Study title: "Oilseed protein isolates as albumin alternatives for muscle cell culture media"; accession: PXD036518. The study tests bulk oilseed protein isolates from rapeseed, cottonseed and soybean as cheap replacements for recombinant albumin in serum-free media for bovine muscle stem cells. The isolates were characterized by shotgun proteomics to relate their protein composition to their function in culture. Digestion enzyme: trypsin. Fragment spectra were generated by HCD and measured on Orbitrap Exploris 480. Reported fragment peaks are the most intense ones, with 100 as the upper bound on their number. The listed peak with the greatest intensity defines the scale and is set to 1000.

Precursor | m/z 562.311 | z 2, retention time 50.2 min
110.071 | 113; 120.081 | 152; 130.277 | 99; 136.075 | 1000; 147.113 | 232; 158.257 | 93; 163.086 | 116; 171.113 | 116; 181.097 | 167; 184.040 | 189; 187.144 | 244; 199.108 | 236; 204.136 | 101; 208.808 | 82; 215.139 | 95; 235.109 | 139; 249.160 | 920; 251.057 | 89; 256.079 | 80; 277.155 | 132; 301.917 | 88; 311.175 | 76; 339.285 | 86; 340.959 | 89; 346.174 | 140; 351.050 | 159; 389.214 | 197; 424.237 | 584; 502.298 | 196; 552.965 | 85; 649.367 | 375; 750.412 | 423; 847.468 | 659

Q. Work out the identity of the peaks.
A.
120.081,Imm-F
136.075,Imm-Y
147.113,y1
171.113,int(PT-CO)
181.097,int(PT-H2O)
199.108,int(PT)
204.136,y2
249.160,a2
277.155,b2
346.174,int(PTF)
389.214,y4
424.237,y8 2+
502.298,y5
649.367,y6
750.412,y7
847.468,y8

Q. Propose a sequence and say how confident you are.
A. YLPTFLNAGK (99%)

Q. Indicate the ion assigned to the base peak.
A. Ion Imm-Y is the peak at m/z 136.075: the immonium ion of tyrosine.

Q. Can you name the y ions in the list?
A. y1, y2, y4, y5, y6, y7 and y8.

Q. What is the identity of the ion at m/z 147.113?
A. Peak m/z 147.113 -> y1: the last residue (K), charge 1+.